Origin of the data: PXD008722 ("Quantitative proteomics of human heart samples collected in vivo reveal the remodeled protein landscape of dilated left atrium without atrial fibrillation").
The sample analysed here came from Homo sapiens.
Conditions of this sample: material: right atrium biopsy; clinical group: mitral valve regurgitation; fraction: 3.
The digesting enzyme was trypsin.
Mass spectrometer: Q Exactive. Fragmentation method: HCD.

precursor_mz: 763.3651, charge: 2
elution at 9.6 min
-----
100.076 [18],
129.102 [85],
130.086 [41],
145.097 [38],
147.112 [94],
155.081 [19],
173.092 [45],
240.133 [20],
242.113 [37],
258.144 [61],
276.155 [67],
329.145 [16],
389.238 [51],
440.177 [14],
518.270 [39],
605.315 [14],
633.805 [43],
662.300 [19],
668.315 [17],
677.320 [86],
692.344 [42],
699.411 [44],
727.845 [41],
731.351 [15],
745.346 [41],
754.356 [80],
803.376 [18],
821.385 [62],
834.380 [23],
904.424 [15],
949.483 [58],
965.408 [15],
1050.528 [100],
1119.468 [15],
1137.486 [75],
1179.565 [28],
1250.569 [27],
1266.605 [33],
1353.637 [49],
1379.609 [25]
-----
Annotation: y1 147.112, y2 276.155, y3 389.238, y5 605.315, y6 692.344, y7 821.385, y8 949.483, y9 1050.528, y10 1179.565, y11 1266.605, y11++ 633.805, y12 1353.637, y12++ 677.320, y13++ 727.845, b2 173.092, b8 834.380, b11 1137.486, b12 1250.569, b13 1379.609, y1-H2O 129.102, y1-NH3 130.086, y2-H2O 258.144, y7-H2O 803.376, y12-H2O++ 668.315, b2-H2O 155.081, b3-H2O 242.113, b4-H2O 329.145, b11-H2O 1119.468, a2 145.097, p-H2O++ 754.356
Candidate peptides:
1. ATSSETKESTDIEK 99%
PTMs: none
Monoisotopic mass: 1524.7155 Da
Explained intensity: 85%
Bonds covered: 12 of 13
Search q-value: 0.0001
Protein match: Microtubule-actin cross-linking factor 1, isoforms 1/2/3/4/5 (MACF1, Q9UPN3)
Location: 1449-1462